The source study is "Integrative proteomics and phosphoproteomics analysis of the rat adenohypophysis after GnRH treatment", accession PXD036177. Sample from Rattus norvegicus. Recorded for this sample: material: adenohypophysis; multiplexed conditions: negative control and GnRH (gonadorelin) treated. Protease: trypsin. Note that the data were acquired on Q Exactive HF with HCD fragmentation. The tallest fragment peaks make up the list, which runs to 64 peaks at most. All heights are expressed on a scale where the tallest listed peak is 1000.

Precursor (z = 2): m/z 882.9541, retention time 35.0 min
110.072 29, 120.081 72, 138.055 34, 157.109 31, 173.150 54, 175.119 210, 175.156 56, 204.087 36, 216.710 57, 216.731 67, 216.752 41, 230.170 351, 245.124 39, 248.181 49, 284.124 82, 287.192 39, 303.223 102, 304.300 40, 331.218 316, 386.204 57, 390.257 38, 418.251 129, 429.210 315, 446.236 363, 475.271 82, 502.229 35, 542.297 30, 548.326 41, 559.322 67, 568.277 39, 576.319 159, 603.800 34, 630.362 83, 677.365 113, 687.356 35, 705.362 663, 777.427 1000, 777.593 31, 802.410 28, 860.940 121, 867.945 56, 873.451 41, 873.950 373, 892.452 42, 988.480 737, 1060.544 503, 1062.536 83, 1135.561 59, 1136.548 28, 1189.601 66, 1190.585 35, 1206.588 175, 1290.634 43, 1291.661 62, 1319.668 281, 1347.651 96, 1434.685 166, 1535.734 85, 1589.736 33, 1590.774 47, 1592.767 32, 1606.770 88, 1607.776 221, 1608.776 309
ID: (+229.16)-TSGTEPADFALPSSR - confident
Elemental formula: C73[13C]4H122N19[15N]O27
Theoretical neutral mass: 1763.8893 Da
Bond coverage: 12 of 14
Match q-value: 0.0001
Precursor neutral mass: 1763.894 Da
Annotation:
110.072 29 unassigned, 120.081 72 immonium F, 138.055 34 unassigned, 157.109 31 y1-H2O, 173.150 54 unassigned, 175.119 210 y1, 175.156 56 unassigned, 204.087 36 unassigned, 216.710 57 unassigned, 216.731 67 unassigned, 216.752 41 unassigned, 230.170 351 whole tag, 245.124 39 y2-NH3, 248.181 49 unassigned, 284.124 82 internal PAD, 287.192 39 unassigned, 303.223 102 a1, 304.300 40 unassigned, 331.218 316 b1, 386.204 57 unassigned, 390.257 38 a2, 418.251 129 b2, 429.210 315 y4-NH3, 446.236 363 y4, 475.271 82 b3, 502.229 35 internal PADFA, 542.297 30 y5-NH3, 548.326 41 a4, 559.322 67 y5, 568.277 39 unassigned, 576.319 159 b4, 603.800 34 unassigned, 630.362 83 y6, 677.365 113 a5, 687.356 35 b5-H2O, 705.362 663 b5, 777.427 1000 y7, 777.593 31 unassigned, 802.410 28 b6, 860.940 121 unassigned, 867.945 56 unassigned, 873.451 41 b7, 873.950 373 parent-H2O²⁺, 892.452 42 y8, 988.480 737 b8, 1060.544 503 y10, 1062.536 83 unassigned, 1135.561 59 unassigned, 1136.548 28 unassigned, 1189.601 66 unassigned, 1190.585 35 unassigned, 1206.588 175 b10, 1290.634 43 y12, 1291.661 62 unassigned, 1319.668 281 b11, 1347.651 96 y13, 1434.685 166 y14, 1535.734 85 unassigned, 1589.736 33 unassigned, 1590.774 47 b14, 1592.767 32 unassigned, 1606.770 88 unassigned, 1607.776 221 unassigned, 1608.776 309 unassigned